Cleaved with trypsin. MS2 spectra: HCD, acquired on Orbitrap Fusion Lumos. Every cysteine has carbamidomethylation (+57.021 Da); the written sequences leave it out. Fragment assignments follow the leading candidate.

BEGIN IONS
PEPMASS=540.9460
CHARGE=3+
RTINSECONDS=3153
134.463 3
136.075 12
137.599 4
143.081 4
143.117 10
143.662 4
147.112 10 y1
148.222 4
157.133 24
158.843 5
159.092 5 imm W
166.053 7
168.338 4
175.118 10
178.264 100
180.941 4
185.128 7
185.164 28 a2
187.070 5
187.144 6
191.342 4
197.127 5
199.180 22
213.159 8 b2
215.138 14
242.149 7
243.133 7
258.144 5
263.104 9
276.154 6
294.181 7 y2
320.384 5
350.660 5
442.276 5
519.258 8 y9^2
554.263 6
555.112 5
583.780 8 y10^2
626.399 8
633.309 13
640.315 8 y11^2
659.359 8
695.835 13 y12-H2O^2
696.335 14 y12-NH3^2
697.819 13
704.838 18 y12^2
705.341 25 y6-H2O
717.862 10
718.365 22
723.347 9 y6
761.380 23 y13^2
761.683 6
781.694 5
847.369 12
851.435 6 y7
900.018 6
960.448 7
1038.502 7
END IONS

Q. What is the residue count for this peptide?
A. It has 14 residues.

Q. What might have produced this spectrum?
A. VLELEGEKGEWGFK
How sure: 0.99

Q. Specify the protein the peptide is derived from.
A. COP9 signalosome complex subunit 2 (A0A8I5N1Q0, Papio anubis), residues 81 to 94 (shared; other genes: 1).

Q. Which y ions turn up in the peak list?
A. y1, y2, y6, y7, y9, y10, y11, y12 and y13.

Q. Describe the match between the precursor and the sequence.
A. We calculate m/z 540.9471, so the error is -2.1 ppm.

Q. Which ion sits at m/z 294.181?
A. Identity of m/z 294.181: y2 - the last 2 residues (FK), charge 1+.